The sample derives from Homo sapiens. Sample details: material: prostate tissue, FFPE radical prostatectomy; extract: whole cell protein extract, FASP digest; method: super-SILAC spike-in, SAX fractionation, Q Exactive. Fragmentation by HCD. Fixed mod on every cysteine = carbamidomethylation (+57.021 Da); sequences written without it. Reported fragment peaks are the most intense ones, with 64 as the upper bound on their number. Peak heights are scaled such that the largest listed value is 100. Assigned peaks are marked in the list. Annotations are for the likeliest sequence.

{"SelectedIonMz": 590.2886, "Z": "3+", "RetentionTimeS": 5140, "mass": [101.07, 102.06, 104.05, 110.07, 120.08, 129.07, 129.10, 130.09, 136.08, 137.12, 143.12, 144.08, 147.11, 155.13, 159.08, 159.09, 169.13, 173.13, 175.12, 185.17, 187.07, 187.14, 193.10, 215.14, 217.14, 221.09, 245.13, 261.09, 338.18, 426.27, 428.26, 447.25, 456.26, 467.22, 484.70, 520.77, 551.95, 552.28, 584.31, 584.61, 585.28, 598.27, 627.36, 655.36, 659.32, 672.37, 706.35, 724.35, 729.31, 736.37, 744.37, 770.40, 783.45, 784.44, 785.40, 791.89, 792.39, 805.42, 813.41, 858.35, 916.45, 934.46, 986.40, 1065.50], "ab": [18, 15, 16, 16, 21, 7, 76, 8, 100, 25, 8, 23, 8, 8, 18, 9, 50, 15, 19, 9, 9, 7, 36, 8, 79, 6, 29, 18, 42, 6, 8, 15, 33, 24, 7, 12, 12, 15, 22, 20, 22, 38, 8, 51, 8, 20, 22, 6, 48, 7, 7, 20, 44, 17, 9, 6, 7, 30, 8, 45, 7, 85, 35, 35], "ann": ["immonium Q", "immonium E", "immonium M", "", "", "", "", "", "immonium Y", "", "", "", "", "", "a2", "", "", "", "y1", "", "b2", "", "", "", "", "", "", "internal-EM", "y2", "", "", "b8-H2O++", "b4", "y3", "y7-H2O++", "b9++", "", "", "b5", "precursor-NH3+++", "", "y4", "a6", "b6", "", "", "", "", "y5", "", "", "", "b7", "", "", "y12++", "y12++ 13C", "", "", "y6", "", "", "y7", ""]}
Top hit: DALRQAKQEMMEYR (confidence 99%)
Chemical formula: C73H121N23O24S2
Calculated mass: 1767.8396 Da
Explained intensity: 46%
Cleavages seen: 11 of 13
From protein: Desmin (DES, P17661)
Protein positions: 312-325
Taxon: Homo sapiens
Precursor neutral mass: 1767.844 Da
Order taken from the database: D1-A2, L3-R4